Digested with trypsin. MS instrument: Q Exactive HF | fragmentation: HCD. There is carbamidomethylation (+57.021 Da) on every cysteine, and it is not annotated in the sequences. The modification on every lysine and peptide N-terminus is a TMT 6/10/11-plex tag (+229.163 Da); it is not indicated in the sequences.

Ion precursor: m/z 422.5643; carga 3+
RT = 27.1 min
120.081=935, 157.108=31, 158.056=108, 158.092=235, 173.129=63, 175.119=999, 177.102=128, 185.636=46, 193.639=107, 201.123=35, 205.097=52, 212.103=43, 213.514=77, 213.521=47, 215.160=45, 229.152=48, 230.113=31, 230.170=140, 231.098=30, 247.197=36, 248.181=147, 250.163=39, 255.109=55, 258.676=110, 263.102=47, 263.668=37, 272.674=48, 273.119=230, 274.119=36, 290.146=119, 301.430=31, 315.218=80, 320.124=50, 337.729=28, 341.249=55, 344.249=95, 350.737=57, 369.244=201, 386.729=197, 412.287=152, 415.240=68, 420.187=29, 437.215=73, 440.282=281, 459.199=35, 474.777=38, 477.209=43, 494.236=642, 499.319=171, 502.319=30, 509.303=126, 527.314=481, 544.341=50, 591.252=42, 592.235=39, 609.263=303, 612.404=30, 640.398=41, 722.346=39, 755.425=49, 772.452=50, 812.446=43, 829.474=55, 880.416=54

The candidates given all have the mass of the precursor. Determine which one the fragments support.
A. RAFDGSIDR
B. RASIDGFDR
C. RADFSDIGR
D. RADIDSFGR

Answer: B (RASIDGFDR). For the b and y ions, the match counts are 4 for A, 14 for B, 3 for C and 3 for D.

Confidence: 99%
Labelled peaks:
175.119	y1
120.081	imm. F
494.236	y4
527.314	b3-NH3
609.263	y5
440.282	b2-NH3
158.092	y1-NH3
273.119	y2-NH3
386.729	b5^2+
230.170	intact tag
177.102	int GF-CO
290.146	y2
193.639	b1^2+
437.215	y3
415.240	b6^2+
173.129	int SI-CO
829.474	b6
880.416	y8
205.097	int GF
320.124	int DGF
544.341	b3
772.452	b5
755.425	b5-NH3
272.674	b3^2+
263.102	int FD
812.446	b6-NH3
477.209	y4-NH3
591.252	y5-H2O
640.398	b4-NH3
722.346	y6
592.235	y5-NH3
263.668	b3-H2O^2+
201.123	int SI
157.108	y1-H2O
420.187	y3-NH3